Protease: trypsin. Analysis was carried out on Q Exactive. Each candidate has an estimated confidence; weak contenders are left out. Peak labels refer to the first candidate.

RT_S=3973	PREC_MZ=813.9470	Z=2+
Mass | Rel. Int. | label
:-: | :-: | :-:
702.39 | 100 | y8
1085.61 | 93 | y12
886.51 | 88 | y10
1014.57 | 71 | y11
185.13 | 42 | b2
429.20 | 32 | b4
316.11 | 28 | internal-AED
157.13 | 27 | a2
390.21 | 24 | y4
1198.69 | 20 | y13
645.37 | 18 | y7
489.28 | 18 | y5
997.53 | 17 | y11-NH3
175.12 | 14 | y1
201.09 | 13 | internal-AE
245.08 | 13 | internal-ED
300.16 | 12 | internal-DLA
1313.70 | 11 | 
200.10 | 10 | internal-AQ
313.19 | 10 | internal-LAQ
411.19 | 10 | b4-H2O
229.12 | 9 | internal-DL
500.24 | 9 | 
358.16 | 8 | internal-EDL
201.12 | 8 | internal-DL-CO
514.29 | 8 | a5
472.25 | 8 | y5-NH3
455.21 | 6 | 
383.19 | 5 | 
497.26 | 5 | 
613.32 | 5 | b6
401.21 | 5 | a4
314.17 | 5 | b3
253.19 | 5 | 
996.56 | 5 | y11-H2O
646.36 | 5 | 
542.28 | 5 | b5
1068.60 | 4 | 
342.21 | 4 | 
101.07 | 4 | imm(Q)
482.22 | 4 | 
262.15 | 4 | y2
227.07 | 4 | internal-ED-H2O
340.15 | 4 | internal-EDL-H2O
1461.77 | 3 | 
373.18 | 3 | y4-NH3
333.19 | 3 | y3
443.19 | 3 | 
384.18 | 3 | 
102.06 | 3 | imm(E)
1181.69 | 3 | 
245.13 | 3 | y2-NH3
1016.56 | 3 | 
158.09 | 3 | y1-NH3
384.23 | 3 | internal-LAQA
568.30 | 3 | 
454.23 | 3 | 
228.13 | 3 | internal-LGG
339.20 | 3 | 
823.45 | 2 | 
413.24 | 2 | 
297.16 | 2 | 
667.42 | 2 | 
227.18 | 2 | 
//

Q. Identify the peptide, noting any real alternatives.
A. {"LAEDLAQALGGVVGASR": "confident"}